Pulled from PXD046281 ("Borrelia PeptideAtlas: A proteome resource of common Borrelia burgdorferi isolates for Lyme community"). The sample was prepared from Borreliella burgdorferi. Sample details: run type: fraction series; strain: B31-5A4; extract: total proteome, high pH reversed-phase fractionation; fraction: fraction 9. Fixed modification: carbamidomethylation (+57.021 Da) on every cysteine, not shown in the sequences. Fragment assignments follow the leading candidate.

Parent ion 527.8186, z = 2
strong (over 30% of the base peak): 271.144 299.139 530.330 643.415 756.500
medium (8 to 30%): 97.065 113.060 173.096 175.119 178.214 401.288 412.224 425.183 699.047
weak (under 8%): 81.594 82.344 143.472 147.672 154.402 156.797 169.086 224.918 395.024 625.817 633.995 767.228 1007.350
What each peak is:
ion	m/z
y1	175.119
a3	271.144
b3	299.139
y3	401.288
b4	412.224
y4	530.330
y5	643.415
y6	756.500
Plausible peptides:
1. [+42.0106]-QAGIIELIR - 0.50
2. [+42.0106]-QAIGIELIR - 0.25
The peaks leave doubt about the order of one residue pair.